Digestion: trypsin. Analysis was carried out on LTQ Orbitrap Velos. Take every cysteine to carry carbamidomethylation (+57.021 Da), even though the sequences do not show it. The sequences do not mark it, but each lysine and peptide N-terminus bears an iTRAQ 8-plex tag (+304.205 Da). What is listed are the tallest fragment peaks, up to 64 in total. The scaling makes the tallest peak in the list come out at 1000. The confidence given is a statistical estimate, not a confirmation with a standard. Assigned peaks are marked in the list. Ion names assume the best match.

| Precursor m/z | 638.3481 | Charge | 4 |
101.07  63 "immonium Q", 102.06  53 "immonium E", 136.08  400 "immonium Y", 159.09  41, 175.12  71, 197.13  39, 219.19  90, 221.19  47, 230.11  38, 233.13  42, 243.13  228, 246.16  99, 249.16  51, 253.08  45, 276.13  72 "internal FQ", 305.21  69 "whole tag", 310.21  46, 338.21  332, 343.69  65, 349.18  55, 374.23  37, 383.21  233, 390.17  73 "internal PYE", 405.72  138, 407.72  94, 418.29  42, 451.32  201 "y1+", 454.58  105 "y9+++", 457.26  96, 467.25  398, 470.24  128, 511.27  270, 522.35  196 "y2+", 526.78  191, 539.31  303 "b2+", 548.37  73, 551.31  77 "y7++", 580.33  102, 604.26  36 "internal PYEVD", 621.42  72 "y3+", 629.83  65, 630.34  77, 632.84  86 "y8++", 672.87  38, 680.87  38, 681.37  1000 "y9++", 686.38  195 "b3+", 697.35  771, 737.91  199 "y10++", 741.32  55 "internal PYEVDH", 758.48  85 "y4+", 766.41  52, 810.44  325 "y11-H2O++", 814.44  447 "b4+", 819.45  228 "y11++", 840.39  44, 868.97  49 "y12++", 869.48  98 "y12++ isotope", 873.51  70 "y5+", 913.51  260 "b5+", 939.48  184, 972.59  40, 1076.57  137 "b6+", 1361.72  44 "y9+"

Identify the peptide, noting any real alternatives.
SFFQVYLPYEVDHVAK
Estimated confidence: 0.99
Other contenders: none found